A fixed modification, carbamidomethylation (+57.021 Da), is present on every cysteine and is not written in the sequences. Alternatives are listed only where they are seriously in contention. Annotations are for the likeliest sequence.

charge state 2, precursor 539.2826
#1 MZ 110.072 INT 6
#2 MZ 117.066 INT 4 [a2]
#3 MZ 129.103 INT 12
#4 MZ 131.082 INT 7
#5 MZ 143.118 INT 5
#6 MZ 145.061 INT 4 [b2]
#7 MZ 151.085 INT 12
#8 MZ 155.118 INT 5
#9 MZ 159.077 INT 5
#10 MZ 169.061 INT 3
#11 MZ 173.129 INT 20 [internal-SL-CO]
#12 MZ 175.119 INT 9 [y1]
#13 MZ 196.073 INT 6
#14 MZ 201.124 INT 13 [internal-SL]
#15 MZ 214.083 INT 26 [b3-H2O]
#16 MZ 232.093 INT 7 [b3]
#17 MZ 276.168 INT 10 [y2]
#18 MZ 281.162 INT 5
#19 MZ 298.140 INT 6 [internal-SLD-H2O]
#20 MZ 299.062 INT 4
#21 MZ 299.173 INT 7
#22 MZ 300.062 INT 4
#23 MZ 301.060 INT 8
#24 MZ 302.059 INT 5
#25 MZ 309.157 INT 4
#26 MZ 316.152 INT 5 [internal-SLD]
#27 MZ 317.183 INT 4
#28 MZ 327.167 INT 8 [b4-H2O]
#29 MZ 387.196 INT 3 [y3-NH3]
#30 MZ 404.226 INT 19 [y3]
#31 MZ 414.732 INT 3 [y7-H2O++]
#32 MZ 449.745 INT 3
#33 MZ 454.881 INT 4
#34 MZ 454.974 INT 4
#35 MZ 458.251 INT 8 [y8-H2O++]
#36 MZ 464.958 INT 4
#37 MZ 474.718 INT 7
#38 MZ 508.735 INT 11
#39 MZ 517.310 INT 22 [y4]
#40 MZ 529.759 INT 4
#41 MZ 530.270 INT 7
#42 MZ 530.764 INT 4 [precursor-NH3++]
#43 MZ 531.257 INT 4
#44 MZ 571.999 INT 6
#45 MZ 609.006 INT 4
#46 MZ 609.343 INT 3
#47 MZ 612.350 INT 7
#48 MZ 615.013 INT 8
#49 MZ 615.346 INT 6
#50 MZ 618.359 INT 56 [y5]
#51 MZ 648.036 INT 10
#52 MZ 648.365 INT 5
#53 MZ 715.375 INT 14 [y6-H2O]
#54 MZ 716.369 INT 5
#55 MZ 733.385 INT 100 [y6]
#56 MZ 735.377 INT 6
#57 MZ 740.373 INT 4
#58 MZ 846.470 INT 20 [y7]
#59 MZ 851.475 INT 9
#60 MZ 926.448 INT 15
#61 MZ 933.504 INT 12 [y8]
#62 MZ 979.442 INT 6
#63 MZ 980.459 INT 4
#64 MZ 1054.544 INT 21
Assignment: GSSLDTLQTR, 0.99
Modified residues: none
Chemical formula: C43H76N14O18
Calculated mass: 1076.5462 Da
Precursor error: +4.1 ppm
Share of listed intensity explained: 58%
Backbone bonds with an ion: 8 of 9
Source protein: Cyclic nucleotide-gated channel alpha-3 (CNGA3, Q16281)
Location: 634-643
Protein's organism: Homo sapiens
Observed mass: 1076.551 Da
Residues whose order the peaks leave open: G1-S2

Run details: Organism(s): Homo sapiens. Which fragmentation method? HCD.